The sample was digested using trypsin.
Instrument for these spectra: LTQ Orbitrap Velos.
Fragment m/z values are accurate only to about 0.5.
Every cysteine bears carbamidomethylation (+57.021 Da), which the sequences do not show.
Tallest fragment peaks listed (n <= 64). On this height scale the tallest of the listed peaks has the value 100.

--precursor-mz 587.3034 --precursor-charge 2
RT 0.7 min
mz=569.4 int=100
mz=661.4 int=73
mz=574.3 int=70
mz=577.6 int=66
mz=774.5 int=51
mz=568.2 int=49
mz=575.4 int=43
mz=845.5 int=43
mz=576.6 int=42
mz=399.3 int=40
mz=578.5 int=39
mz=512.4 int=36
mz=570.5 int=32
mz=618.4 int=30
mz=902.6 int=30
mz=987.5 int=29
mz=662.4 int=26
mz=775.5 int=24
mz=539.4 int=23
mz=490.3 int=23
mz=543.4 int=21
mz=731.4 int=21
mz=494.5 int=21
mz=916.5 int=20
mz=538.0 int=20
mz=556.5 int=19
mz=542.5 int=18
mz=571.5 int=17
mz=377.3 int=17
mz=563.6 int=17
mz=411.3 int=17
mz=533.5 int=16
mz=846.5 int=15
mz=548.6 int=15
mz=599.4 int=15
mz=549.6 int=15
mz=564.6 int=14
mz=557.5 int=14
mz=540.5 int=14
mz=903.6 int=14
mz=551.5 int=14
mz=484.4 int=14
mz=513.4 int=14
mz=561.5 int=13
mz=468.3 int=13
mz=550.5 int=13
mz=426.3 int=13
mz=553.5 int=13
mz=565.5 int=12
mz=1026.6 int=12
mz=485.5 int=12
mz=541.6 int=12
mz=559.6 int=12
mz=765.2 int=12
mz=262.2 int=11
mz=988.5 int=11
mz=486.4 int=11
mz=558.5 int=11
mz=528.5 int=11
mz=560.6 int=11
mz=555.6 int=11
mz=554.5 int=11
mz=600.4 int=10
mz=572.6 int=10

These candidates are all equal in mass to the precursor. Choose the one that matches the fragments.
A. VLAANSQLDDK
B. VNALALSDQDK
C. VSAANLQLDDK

C.

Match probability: 0.99
Peak assignments: y7 = 845.5, y5 = 618.4, y9 = 987.5, b6-NH3 = 539.4, y4 = 490.3, y6 = 731.4, y9++ = 494.5, y8 = 916.5, y10++ = 538.0, y3 = 377.3, y7 iso1 = 846.5, b5-NH3 = 426.3, y2 = 262.2, y9 iso1 = 988.5